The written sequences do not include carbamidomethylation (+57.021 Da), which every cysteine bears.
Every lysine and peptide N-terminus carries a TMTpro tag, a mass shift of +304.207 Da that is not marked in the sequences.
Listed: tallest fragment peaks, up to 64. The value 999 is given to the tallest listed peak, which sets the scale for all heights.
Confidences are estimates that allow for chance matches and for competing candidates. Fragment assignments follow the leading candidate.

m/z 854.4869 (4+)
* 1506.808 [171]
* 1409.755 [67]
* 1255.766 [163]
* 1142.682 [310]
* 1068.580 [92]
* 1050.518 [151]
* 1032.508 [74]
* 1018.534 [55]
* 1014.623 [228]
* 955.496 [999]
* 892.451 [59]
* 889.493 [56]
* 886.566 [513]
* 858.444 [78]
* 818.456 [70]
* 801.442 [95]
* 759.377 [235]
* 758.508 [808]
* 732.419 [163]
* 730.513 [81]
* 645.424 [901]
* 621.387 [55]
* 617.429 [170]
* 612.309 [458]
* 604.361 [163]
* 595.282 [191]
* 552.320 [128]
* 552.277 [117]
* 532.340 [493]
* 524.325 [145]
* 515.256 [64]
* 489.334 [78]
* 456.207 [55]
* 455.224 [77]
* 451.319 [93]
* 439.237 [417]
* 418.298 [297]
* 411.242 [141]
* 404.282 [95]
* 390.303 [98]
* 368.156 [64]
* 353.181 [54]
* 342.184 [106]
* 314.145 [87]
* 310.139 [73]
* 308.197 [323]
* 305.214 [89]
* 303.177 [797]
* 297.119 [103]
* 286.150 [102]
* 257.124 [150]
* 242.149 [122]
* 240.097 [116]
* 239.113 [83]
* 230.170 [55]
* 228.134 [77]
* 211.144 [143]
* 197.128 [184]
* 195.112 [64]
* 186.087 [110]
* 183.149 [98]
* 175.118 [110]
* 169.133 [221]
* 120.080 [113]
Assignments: 175.118 -> y1 +R | 303.177 -> y2 +Q | 515.256 -> y4 +PD | 612.309 -> y5 +P | 759.377 -> y6 +F | 858.444 -> y7 +V | 955.496 -> y8 +P | 1068.580 -> y9 +I | 1409.755 -> y12 +PLM | 1506.808 -> y13 +P | 418.298 -> b1 +I | 532.340 -> b2 +N | 645.424 -> b3 +L | 758.508 -> b4 +L | 886.566 -> b5 +Q | 1014.623 -> b6 +Q | 1142.682 -> b7 +Q | 1255.766 -> b8 +I | 286.150 -> y2-NH3 | 595.282 -> y5-NH3 | 801.442 -> y14-H2O^2 | 390.303 -> a1 | 617.429 -> a3 | 730.513 -> a4 | 169.133 -> PV-CO internal | 183.149 -> LP-CO internal | 186.087 -> QG internal | 195.112 -> PP internal | 197.128 -> PV internal | 211.144 -> LP internal | 228.134 -> NL internal | 242.149 -> LQ internal | 257.124 -> QQ internal | 308.197 -> LPP internal | 310.139 -> PPD internal | 314.145 -> QGQ internal | 342.184 -> PLM internal | 439.237 -> PPLM internal | 552.320 -> PPLMI internal | 120.080 -> imm F | 305.214 -> cleaved tag
Sequences that fit:
1) INLLQQQIQVQGQLPPLMIPVFPPDQR, near certain
Mods: only the fixed ones
Elemental formula: C150[13C]7H257N39[15N]2O41S
Matched intensity: 83%
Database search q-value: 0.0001
Precursor neutral mass: 3413.918 Da

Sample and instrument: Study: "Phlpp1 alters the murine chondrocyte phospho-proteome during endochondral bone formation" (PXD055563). Origin (species): Mus musculus. Sample details: material: chondrocytes; extract: total protein (unenriched); fraction: 11. Enzyme: trypsin. Acquisition was done on Orbitrap Fusion Lumos.